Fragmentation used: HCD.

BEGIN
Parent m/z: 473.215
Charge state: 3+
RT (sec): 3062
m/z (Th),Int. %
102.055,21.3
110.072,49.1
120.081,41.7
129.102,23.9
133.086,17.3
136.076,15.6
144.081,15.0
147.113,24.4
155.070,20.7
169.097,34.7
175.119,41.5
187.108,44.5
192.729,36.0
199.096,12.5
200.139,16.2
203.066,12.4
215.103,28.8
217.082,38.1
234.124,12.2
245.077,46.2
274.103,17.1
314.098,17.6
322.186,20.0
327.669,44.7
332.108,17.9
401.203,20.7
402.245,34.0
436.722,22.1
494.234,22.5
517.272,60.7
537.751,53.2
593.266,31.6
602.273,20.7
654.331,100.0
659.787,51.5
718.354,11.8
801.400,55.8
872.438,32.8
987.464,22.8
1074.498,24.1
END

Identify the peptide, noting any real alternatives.
#1 VDESDAFHDNLR (99%)

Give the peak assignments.
  654.331 y5
  517.272 y4
  801.400 y6
  537.751 y9^2
  659.787 y11^2
  110.072 immonium H
  245.077 internal DE
  327.669 y5^2
  187.108 a2
  120.081 immonium F
  175.119 y1
  217.082 internal ES
  402.245 y3
  872.438 y7
  593.266 y10-H2O^2
  215.103 b2
  1074.498 y9
  987.464 y8
  494.234 y8^2
  436.722 y7^2
  102.055 immonium E
  401.203 y6^2
  602.273 y10^2
  332.108 internal DES
  314.098 internal DES-H2O
  274.103 internal SDA
  203.066 internal SD

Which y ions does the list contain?
y1, y3, y4, y5, y6, y7, y8, y9, y10 and y11.

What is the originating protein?
Serglycin (SRGN, P10124), residues 123 to 134.

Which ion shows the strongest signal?
Identity of m/z 654.331: y5 - the last 5 residues (HDNLR), charge 1+.